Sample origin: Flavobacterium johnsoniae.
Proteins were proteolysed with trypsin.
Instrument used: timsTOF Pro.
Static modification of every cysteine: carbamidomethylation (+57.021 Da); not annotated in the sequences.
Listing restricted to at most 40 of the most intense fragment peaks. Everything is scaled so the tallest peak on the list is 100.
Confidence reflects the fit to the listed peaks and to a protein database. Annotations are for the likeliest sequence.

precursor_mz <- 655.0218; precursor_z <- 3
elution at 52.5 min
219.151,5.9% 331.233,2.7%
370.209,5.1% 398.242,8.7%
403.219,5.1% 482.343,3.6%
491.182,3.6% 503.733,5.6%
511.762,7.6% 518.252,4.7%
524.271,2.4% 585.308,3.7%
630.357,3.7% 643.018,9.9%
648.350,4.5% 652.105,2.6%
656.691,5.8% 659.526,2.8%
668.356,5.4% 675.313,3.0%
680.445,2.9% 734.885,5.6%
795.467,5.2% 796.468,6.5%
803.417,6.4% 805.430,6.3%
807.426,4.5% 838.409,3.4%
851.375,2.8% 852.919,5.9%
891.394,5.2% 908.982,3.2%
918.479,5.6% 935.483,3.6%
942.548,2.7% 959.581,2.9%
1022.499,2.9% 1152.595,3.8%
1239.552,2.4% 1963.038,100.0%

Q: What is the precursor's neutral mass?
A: First m/z − 1.00728, then × 3: 1962.044 Da.

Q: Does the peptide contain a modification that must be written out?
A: No, there is none to report.

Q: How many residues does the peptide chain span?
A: The peptide has 17 residues.

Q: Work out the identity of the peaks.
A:
* 331.233 = y3 +ALK
* 805.430 = y7
* 403.219 = y7^2
* 482.343 = b4
* 680.445 = b6 +PT
* 795.467 = b7 +D
* 398.242 = b7^2
* 942.548 = b8 +F
* 648.350 = b11^2 +SEH
* 908.982 = b16^2
* 838.409 = y15-H2O^2
* 1963.038 = parent

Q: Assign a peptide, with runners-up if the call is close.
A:
  RILVPTDFSEHAEHALK (confidence 0.99)

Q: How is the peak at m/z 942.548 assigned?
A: The peak at m/z 942.548 comes from b8, that is, the first 8 residues (RILVPTDF), charge 1+.